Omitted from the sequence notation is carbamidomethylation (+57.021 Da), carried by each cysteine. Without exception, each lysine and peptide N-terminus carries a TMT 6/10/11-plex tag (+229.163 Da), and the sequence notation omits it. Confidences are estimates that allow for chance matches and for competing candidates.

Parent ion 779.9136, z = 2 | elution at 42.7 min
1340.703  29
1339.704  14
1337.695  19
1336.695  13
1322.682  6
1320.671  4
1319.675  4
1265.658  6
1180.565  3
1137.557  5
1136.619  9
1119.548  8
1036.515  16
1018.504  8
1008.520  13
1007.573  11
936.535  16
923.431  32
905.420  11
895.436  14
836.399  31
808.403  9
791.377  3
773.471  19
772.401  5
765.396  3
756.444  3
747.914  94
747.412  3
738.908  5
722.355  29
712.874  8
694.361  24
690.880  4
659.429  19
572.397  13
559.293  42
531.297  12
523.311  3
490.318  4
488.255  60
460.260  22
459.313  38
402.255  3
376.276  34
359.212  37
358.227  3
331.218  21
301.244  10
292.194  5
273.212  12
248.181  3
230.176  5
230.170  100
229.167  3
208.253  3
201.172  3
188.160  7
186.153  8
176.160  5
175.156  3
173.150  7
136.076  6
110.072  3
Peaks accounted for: [(376.276, "y1 +K"), (523.311, "y2 +M[+15.9949]"), (359.212, "b1 +E"), (488.255, "b2 +E"), (559.293, "b3 +A"), (722.355, "b4 +Y"), (836.399, "b5 +N"), (923.431, "b6 +S"), (1036.515, "b7 +L"), (459.313, "y2-CH4SO"), (572.397, "y3-CH4SO"), (659.429, "y4-CH4SO"), (773.471, "y5-CH4SO"), (936.535, "y6-CH4SO"), (1007.573, "y7-CH4SO"), (1136.619, "y8-CH4SO"), (905.420, "b6-H2O"), (1018.504, "b7-H2O"), (1119.548, "b8-CH4SO"), (331.218, "a1"), (460.260, "a2"), (531.297, "a3"), (694.361, "a4"), (808.403, "a5"), (895.436, "a6"), (1008.520, "a7"), (747.914, "p-CH4SO++"), (136.076, "immonium Y"), (230.170, "intact tag")]
Ranking:
  EEAYNSLM[+15.9949]K (very high)
Mods: oxidation on M8
Molecular formula: C62[13C]8H113N13[15N]2O22S
Theoretical neutral mass: 1557.8114 Da
Error: +0.8 ppm
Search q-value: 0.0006
From protein: Leucine-rich PPR motif-containing protein, mitochondrial (LRPPRC, P42704)

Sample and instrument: Organism: Homo sapiens. The digestion used trypsin. Acquisition details: instrument Q Exactive HF, fragmentation HCD.